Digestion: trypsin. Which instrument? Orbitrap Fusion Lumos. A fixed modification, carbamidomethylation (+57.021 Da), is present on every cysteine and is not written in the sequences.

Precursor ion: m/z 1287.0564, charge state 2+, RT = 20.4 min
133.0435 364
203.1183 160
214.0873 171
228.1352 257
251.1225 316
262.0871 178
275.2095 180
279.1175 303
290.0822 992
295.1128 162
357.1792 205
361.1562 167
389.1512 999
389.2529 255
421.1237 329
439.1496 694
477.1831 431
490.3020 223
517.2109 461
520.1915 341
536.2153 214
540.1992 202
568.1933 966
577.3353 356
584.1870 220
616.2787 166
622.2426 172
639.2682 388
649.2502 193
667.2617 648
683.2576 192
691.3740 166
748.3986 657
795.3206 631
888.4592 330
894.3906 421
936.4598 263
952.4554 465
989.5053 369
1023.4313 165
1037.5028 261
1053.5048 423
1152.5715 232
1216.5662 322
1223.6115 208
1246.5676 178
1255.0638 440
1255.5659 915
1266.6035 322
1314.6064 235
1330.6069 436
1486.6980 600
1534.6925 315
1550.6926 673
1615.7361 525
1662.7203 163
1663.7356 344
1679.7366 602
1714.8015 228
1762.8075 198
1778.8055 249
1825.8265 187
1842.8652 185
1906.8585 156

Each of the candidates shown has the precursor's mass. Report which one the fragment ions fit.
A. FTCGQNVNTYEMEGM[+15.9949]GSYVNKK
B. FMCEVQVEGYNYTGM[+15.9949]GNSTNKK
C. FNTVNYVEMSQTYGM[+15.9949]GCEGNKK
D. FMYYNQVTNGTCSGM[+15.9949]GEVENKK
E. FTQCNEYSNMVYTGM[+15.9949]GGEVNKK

Answer: B

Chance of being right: 99%
Fragment annotation: 389.1512 = int(CEV); 290.0822 = int(CE); 568.1933 = b4; 1255.5659 = precursor-CH4SO²⁺ M+1; 439.1496 = b3; 1550.6926 = y14; 748.3986 = y7; 667.2617 = b5; 795.3206 = b6; 1679.7366 = y15; 1486.6980 = y14-CH4SO; 1615.7361 = y15-CH4SO; 952.4554 = y9; 517.2109 = int(CEVQ); 1255.0638 = precursor-CH4SO²⁺; 1330.6069 = y12; 1053.5048 = y10; 894.3906 = b7; 639.2682 = a5; 989.5053 = y10-CH4SO; 133.0435 = Imm-C(cam); 577.3353 = y5; 520.1915 = int(MCEV); 888.4592 = y9-CH4SO; 421.1237 = int(MCE); 1216.5662 = y11; 251.1225 = a2; 279.1175 = b2; 228.1352 = int(VQ); 389.2529 = y3; 1778.8055 = y16; 1152.5715 = y11-CH4SO; 1714.8015 = y16-CH4SO; 490.3020 = y4; 357.1792 = int(EVQ); 540.1992 = a4; 649.2502 = b5-H2O; 1842.8652 = y17-CH4SO; 275.2095 = y2; 262.0871 = int(GM[+15.9949]G); 691.3740 = y6; 1023.4313 = b8; 1662.7203 = y15-NH3; 1906.8585 = y17